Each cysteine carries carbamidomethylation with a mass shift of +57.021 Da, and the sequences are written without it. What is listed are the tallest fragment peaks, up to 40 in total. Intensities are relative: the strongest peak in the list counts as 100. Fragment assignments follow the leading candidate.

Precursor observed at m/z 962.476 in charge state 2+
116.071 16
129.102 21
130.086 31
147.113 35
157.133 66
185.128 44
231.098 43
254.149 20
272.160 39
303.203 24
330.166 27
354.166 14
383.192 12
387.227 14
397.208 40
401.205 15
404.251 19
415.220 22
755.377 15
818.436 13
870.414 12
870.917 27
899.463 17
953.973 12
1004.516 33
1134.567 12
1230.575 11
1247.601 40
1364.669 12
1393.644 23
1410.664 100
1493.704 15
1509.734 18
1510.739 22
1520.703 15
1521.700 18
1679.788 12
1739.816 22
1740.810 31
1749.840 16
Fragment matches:
147.113 y1 +K
303.203 y3 +GV
404.251 y4 +T
818.436 y7 +REE
1004.516 y8 +W
1247.601 y10 +NE
1410.664 y11 +Y
1509.734 y12 +V
755.377 y12++
1739.816 y14 +SE[Methyl]
870.414 y14++
185.128 b2 +AI
272.160 b3 +S
415.220 b4 +E[Methyl]
1520.703 b12
129.102 y1-H2O
130.086 y1-NH3
387.227 y4-NH3
1230.575 y10-NH3
1393.644 y11-NH3
254.149 b3-H2O
397.208 b4-H2O
157.133 a2
231.098 int. SE[Methyl]
330.166 int. SE[Methyl]V
1510.739 y12 isotope
1521.700 b12 isotope
1740.810 y14 isotope
Assignment: AISE[Methyl]VYNEWREETGVK
Posterior probability: 90%
Competing matches: none
Mods: methylation on E4
Chemical formula: C85H130N22O29
Share of listed intensity explained: 82%
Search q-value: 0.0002
Order taken from the database: A1-I2, N7-E8, R10-E12, G14-V15

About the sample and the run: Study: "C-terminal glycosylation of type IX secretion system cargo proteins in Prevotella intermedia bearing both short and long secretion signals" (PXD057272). Derived from Prevotella intermedia ATCC 25611 = DSM 20706. Sample conditions: strain: ATCC 25611; medium: brain-heart infusion and tryptic soy broth with hemin, vitamin K and cysteine; time: 24 h growth. Digestion enzyme: trypsin. The mass spectrometer used for acquisition was Orbitrap Fusion Lumos.